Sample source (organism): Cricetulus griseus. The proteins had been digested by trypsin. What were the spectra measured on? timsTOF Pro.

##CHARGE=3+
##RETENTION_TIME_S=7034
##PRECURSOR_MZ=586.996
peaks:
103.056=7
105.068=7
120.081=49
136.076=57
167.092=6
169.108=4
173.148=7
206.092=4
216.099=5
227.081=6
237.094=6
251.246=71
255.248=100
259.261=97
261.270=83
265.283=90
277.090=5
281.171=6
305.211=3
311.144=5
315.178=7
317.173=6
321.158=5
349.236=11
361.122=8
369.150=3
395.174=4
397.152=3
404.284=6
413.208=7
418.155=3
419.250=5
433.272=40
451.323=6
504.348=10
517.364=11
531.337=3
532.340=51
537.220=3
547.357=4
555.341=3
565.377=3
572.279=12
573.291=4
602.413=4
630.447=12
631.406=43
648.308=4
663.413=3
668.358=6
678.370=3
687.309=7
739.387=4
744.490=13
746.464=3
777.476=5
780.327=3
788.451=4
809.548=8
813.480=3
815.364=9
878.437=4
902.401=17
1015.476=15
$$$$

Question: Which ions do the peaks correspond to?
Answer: 572.279 y4+; 687.309 y5+ +D; 815.364 y6+ +Q; 902.401 y7+ +S; 1015.476 y8+ +L; 433.272 b1+ +[TMTpro]-Q; 532.340 b2+ +V; 631.406 b3+ +V; 744.490 b4+ +I; 321.158 y2-NH3+; 504.348 a2+; 418.155 int. SQDS; 120.081 imm F; 136.076 imm Y; 305.211 cleaved tag

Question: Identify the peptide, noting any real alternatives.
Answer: [TMTpro]-QVVILSQDSFYR (prob. 0.99)